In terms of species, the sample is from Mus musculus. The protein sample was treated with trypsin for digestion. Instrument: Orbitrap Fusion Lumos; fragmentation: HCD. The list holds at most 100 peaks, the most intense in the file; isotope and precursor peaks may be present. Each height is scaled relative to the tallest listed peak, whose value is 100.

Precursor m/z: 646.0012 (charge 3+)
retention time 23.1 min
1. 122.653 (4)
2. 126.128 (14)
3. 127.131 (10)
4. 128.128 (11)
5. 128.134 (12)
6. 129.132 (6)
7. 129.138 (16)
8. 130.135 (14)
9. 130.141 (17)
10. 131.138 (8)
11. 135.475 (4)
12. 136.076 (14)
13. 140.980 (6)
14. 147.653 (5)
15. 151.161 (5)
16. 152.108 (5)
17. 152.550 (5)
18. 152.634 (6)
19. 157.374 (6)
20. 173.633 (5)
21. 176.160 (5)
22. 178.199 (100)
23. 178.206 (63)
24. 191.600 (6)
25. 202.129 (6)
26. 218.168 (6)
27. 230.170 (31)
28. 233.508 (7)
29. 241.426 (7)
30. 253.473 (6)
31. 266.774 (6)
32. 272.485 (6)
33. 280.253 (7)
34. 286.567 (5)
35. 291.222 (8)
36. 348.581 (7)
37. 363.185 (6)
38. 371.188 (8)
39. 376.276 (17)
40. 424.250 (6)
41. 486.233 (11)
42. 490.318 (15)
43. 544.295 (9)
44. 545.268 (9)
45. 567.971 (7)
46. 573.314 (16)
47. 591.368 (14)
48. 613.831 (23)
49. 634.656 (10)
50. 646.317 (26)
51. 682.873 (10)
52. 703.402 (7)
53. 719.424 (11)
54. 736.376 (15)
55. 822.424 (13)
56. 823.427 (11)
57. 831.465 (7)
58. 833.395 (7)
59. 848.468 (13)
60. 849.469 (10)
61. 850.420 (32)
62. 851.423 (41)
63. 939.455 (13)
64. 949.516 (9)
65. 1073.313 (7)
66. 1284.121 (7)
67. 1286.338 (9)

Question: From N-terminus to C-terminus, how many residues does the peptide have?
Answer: Number of residues: 14.

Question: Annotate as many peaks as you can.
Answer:
376.276 → y1+
490.318 → y2+
591.368 → y3+
719.424 → y4+
848.468 → y5+
949.516 → y6+
573.314 → b5+
736.376 → b6+
850.420 → b7+
833.395 → b7-NH3+
822.424 → a7+
136.076 → Imm-Y
230.170 → intact tag
126.128 → reporter ion
127.131 → reporter ion
128.128 → reporter ion
128.134 → reporter ion
129.132 → reporter ion
129.138 → reporter ion
130.135 → reporter ion
130.141 → reporter ion
131.138 → reporter ion
823.427 → a7+ isotope
849.469 → y5+ isotope

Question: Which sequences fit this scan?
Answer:
1. RGYPVYNHTEQTNK[TMT6plex] - 0.99

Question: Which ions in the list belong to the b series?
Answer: b5, b6 and b7.

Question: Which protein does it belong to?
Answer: Glycine N-acyltransferase-like protein (Gm4952, Q5FW57), residues 257 to 270.

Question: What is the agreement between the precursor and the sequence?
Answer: The theoretical m/z is 646.0007, which gives an error of +0.8 ppm.